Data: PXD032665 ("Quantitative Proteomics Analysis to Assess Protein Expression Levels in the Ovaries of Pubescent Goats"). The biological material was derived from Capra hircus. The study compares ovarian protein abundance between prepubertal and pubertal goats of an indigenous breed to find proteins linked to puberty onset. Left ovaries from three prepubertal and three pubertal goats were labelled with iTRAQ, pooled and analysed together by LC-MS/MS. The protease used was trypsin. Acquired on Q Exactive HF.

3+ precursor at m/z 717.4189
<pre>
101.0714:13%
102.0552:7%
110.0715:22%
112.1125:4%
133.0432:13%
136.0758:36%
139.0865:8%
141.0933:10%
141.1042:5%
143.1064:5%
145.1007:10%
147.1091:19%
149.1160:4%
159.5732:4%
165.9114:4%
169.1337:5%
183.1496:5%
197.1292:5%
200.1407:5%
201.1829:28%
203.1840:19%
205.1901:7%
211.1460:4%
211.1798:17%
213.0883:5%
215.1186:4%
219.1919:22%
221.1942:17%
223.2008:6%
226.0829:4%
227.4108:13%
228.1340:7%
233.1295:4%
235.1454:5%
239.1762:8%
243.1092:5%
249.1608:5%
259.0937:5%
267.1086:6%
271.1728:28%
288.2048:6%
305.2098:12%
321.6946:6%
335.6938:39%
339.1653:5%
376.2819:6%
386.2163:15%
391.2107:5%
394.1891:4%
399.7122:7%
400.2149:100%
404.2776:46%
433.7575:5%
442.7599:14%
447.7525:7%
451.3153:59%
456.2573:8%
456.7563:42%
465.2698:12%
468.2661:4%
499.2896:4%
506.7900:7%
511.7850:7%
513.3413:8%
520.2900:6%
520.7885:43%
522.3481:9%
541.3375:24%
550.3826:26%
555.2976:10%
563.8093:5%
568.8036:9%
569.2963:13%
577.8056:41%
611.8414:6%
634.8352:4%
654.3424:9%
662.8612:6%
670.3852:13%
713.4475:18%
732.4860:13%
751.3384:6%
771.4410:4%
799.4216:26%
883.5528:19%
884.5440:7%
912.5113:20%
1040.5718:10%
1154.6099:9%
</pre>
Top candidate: [+304.2054]-VHEELQNLGLYVK[+304.2054] (near certain, 99%)
Modified residues: an iTRAQ 8-plex tag on the N-terminus and an iTRAQ 8-plex tag on K13
Calculated monoisotopic mass: 2149.2357 Da
Share of listed intensity explained: 63%
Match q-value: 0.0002
Measured neutral mass: 2149.235 Da
Peaks accounted for:
y1 +K[+304.2054] 451.32
y2 +V 550.38
y3 +Y 713.45
y5 +GL 883.55
b1 +[+304.2054]-V 404.28
b2 +H 541.34
b2^2 271.17
b3 +E 670.39
b3^2 335.69
b4 +E 799.42
b4^2 400.21
b5 +L 912.51
b5^2 456.76
b6 +Q 1040.57
b6^2 520.79
b7 +N 1154.61
b7^2 577.81
b9^2 +LG 662.86
b4-H2O^2 391.21
b5-H2O^2 447.75
b6-H2O^2 511.79
b7-H2O^2 568.80
b7-NH3^2 569.30
b9-NH3^2 654.34
a1 376.28
a2 513.34
int. NL-CO 200.14
int. NL 228.13
int. QN 243.11
int. EE 259.09
int. HE 267.11
Imm-Q 101.07
Imm-E 102.06
Imm-H 110.07
Imm-Y 136.08
tag ion 305.21